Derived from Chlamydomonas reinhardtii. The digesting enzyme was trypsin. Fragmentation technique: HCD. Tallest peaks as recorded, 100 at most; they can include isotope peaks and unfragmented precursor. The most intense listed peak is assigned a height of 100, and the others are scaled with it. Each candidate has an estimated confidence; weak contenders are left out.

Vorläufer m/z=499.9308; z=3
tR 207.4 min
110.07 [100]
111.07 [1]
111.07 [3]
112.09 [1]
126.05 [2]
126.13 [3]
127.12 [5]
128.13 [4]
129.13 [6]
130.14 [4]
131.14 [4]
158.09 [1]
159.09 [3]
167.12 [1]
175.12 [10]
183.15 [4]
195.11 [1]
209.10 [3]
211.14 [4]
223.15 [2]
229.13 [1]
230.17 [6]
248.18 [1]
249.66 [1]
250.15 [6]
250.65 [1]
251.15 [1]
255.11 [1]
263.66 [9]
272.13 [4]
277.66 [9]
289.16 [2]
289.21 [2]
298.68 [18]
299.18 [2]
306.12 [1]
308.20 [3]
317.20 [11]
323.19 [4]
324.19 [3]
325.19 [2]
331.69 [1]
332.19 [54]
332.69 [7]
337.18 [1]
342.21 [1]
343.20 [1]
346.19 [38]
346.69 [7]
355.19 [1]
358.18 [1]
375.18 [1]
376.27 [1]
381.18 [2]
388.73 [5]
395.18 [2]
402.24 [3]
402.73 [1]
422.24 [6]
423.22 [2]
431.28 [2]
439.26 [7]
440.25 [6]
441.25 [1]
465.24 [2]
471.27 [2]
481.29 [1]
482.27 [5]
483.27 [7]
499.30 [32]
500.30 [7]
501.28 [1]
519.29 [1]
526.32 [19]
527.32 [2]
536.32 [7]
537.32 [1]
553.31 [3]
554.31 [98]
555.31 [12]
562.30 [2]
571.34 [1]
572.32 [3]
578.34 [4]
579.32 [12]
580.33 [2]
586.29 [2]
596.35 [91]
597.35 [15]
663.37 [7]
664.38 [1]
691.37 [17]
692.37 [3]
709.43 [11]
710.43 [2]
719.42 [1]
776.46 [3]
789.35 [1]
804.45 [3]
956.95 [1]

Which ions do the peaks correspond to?
110.07 = imm H | 554.31 = b4-H3PO4 | 596.35 = y5 | 346.19 = b5-H3PO4++ | 298.68 = y5++ | 691.37 = b5-H3PO4 | 597.35 = y5 13C | 579.32 = y5-NH3 | 555.31 = b4-H3PO4 13C | 317.20 = b1 | 709.43 = y6 | 175.12 = y1 | 346.69 = b5-H3PO4++ 13C | 483.27 = b3-H3PO4 | 230.17 = cleaved tag | 250.15 = y4++ | 129.13 = reporter ion | 422.24 = internal PPLN | 127.12 = reporter ion | 482.27 = y4-NH3 | 130.14 = reporter ion | 131.14 = reporter ion | 272.13 = y2-NH3 | 128.13 = reporter ion | 183.15 = internal LP-CO | 211.14 = internal LP | 692.37 = b5-H3PO4 13C | 402.24 = y3 | 126.13 = reporter ion | 308.20 = internal LPP | 804.45 = b6-H3PO4 | 209.10 = internal AH | 111.07 = imm H 13C | 299.18 = y5++ 13C | 580.33 = y5-NH3 13C | 325.19 = internal PLN | 289.16 = y2 | 710.43 = y6 13C | 223.15 = internal HL-CO | 395.18 = b5++ | 289.21 = a1 | 251.15 = internal HL | 112.09 = imm R-NH3 | 402.73 = b6-H3PO4++ | 789.35 = b5 | 158.09 = y1-NH3 | 481.29 = y4-H2O | 195.11 = internal PP | 167.12 = internal PP-CO | 250.65 = y4++ 13C

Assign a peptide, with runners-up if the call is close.
[+229.1629]-SPS[+79.9663]AHLPPLNR
Conf.: 90%
Other candidates: [+229.1629]-S[+79.9663]PSAHLPPLNR [5%]
These differ only in where the modification sits.

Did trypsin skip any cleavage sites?
The peptide contains none.

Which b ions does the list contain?
b1 and b5.

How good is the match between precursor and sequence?
The calculated m/z equals 499.9307; accordingly, the error equals +0.1 ppm.